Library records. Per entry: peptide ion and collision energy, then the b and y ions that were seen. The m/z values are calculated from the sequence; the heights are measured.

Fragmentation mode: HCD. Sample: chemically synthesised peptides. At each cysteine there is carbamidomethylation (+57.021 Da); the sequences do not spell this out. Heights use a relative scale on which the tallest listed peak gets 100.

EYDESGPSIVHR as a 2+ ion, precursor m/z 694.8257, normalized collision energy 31
175.119 47 y1
293.113 14 b2
312.178 46 y2
354.711 9 y6(2+)
383.222 7 y7(2+)
408.140 15 b3
411.246 50 y3
426.738 14 y8(2+)
491.259 8 y9(2+)
524.330 10 y4
537.183 5 b4
548.773 18 y10(2+)
611.362 10 y5
624.215 4 b5
630.304 12 y11(2+)
708.415 62 y6
765.437 98 y7
852.469 100 y8
981.511 30 y9
1096.538 53 y10
1214.532 6 b11

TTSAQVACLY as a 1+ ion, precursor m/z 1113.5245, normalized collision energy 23
361.172 3 b4
455.196 7 y3
489.230 22 b5
526.233 6 y4
588.299 61 b6
625.301 18 y5
659.336 53 b7
753.360 14 y6
819.367 55 b8
824.397 8 y7
911.429 8 y8
932.451 100 b9

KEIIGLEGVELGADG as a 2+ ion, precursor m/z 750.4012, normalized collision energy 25
191.066 100 y2
258.145 12 b2
262.103 32 y3
319.125 62 y4
371.229 41 b3
420.745 2 b8(2+)
432.209 70 y5
470.279 8 b9(2+)
484.313 66 b4
534.800 35 b10(2+)
541.334 16 b5
561.251 41 y6
591.342 20 b11(2+)
619.853 44 b12(2+)
654.419 58 b6
655.372 23 b13(2+)
660.320 3 y7
712.885 35 b14(2+)
717.341 15 y8
783.461 43 b7
840.483 14 b8
846.384 20 y9
939.551 70 b9
959.468 2 y10
1016.490 17 y11
1068.594 91 b10
1129.573 8 y12
1181.678 58 b11
1238.699 24 b12
1242.658 2 y13
1309.736 16 b13

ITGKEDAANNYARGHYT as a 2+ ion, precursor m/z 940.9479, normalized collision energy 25
644.325 22 b6
715.362 11 b7
786.399 11 b8
799.887 67 b15(2+)
833.882 44 y15(2+)
867.411 33 y7
881.419 100 b16(2+)
884.406 33 y16(2+)
1095.497 11 y9
1166.534 22 y10
1237.571 22 y11
1352.598 22 y12
1481.640 22 y13